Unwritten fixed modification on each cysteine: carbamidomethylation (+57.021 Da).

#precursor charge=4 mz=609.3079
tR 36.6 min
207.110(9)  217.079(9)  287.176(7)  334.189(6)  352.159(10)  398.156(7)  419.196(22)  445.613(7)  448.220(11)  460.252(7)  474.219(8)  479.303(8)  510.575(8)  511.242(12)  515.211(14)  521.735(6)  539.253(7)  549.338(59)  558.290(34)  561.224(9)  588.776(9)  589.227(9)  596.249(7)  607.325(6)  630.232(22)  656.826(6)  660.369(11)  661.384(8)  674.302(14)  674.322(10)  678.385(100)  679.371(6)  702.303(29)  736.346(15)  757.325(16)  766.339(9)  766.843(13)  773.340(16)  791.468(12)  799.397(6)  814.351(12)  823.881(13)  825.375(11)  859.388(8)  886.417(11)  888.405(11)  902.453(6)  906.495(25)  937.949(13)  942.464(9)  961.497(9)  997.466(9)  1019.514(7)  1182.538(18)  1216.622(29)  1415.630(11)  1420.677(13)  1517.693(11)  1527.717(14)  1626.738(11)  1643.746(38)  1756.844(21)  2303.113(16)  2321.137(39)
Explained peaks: 419.196 = int EAAF, 515.211 = int PSNTD, 549.338 = y5+, 630.232 = int PSNTDD, 656.826 = b12++, 660.369 = y6-H2O+, 678.385 = y6+, 702.303 = b6+, 791.468 = y7+, 886.417 = b8+, 906.495 = y8+, 1420.677 = y13+, 1626.738 = b15-NH3+, 1643.746 = b15+, 1756.844 = b16+, 2303.113 = y21-H2O+, 2321.137 = y21+
First choice: LGACHYLAKPSNTDDIEAAFLK
Match probability: 0.90
Modifications: only the fixed ones | Calculated monoisotopic mass: 2433.1998 Da | Share of listed intensity explained: 47% | Bonds covered: 9 of 21 | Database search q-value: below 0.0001 | Precursor neutral mass: 2433.202 Da

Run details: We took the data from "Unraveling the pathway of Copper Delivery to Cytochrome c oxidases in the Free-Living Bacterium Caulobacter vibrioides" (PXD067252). Species of origin: Caulobacter vibrioides NA1000. Sample conditions: strain: NA1000; material: whole cells. Proteins were proteolysed with trypsin. Mass spectrometer used: timsTOF Pro.